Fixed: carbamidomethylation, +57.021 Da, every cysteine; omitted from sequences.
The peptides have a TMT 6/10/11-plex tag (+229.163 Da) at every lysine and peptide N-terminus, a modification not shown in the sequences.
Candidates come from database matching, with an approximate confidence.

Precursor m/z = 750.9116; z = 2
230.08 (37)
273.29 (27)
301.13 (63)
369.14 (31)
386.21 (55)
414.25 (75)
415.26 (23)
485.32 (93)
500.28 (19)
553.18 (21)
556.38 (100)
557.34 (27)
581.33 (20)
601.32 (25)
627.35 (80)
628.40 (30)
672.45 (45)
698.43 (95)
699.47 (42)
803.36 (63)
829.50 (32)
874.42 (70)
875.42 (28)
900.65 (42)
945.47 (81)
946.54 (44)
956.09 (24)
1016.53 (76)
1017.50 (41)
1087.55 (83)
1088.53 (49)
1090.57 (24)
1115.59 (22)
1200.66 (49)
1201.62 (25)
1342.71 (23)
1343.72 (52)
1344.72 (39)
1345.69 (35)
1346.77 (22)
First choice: ALAAAAMATNPGGR - high, 99%
Chemical formula: C60[13C]4H110N19[15N]O19S
Monoisotopic mass: 1499.8081 Da
Intensity explained: 82%
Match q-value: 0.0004
Interpreted peaks:
386.21  y4
500.28  y5
601.32  y6
672.45  y7
803.36  y8
874.42  y9
945.47  y10
1016.53  y11
1087.55  y12
1200.66  y13
301.13  b1
414.25  b2
485.32  b3
556.38  b4
627.35  b5
698.43  b6
829.50  b7
900.65  b8
1115.59  b10
273.29  a1
415.26  b2 M+1
557.34  b4 M+1
628.40  b5 M+1
699.47  b6 M+1
875.42  y9 M+1
946.54  y10 M+1
1017.50  y11 M+1
1088.53  y12 M+1
1201.62  y13 M+1

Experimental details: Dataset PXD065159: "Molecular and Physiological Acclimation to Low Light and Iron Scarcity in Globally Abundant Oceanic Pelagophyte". Source species: Pelagomonas calceolata. The sample: strain: CCMP1756; material: cells; medium: Aquil synthetic seawater; mixed conditions: iron replete, deplete and resupply at high and low light, day and night, plus pooled reference; fraction: 9. Protein cleavage by trypsin. Spectra were acquired by CID fragmentation; the instrument was LTQ Orbitrap Velos. The fragment scans are low resolution (about ±0.5 m/z).